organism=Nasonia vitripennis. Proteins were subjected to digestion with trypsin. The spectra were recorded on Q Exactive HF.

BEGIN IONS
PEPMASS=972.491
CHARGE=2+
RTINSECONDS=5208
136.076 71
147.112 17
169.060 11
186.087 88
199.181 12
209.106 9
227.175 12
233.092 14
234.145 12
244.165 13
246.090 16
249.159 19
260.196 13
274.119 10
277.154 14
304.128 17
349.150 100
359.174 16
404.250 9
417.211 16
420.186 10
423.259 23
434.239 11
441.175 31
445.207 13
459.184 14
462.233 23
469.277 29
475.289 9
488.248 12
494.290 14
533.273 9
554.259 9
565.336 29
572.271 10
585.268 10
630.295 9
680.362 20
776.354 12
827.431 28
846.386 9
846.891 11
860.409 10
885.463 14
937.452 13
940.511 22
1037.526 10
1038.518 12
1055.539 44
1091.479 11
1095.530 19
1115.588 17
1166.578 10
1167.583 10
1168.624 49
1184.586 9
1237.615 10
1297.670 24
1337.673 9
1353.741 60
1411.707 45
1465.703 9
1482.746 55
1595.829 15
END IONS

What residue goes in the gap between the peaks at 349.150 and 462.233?
Subtraction gives 113.083, which matches the residue mass of leucine or isoleucine (L/I) (113.084).

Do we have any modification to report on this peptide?
No reportable modification.

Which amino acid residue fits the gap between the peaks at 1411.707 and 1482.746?
The residue mass of alanine (A) is 71.037, which matches the gap of 71.039.

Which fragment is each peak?
m/z 147.112: y1
m/z 260.196: y2
m/z 423.259: y3
m/z 565.336: y5
m/z 680.362: y6
m/z 827.431: y7
m/z 940.511: y8
m/z 1055.539: y9
m/z 1168.624: y10
m/z 1297.670: y11
m/z 1411.707: y12
m/z 1482.746: y13
m/z 1595.829: y14
m/z 186.087: b2
m/z 349.150: b3
m/z 462.233: b4
m/z 533.273: b5
m/z 776.354: b7
m/z 1037.526: y9-H2O
m/z 1038.518: y9-NH3
m/z 169.060: b2-NH3
m/z 445.207: b4-NH3
m/z 434.239: a4
m/z 249.159: internal YL-CO
m/z 277.154: internal YL
m/z 136.076: imm(Y)

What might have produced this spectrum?
  ANYLANELDLFDAAYLK [almost certain, 99%]
Probably co-isolated: NMITGTSQADC[Carbamidomethyl]AVLIVAAGTGEFEAGISK, charge 3, m/z 971.14; its peaks: y2 234.145, b2 246.090, b3 359.174, y4 404.250, y5 475.289, y11 1095.530